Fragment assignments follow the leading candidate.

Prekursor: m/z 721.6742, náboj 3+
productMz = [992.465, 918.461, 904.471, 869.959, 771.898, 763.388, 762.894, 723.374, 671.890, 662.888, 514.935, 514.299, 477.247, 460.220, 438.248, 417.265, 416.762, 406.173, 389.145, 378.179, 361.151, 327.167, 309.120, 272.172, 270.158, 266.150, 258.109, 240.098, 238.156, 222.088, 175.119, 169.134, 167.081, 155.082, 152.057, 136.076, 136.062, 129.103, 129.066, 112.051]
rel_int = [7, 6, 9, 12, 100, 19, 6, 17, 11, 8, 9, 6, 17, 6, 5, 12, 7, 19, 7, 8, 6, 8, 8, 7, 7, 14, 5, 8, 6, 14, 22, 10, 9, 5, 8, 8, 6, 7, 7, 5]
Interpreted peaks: 175.119 y1 +R; 992.465 y10; 723.374 y14^2; 771.898 y15^2 +P; 869.959 y17^2 +PV; 258.109 b2 +EQ; 762.894 y15-18^2; 763.388 y15-17^2; 904.471 y18-98^2; 240.098 b2-18; 438.248 internal-PPSR
Possible identities:
- EQS[Phospho]PVPPSRLPSGSSTTAER (good)
PTMs: phosphorylation on S3
Calculated monoisotopic mass: 2162.0005 Da
Precursor mass error: +0.1 ppm
Intensity explained: 46%
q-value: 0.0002
Source protein: Uncharacterized protein (NCU11236, A7UW48)
Protein positions: 113-132
Organism: Neurospora crassa
Measured neutral mass: 2162.001 Da
Order not shown by the fragments: E1-Q2, P4-V5, P7-L10, P11-E19

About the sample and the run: Source organism: Neurospora crassa. Recorded for this sample: strain: FGSC 2489; genotype: wild type; medium: Vogel's salts, pre-grown on 2% sucrose; treatment: cellobiose; dose: 0.5%; time: 2 minute; extract: IMAC phosphopeptide enrichment. Proteins were proteolysed with trypsin. Mass spectrometer: Q Exactive.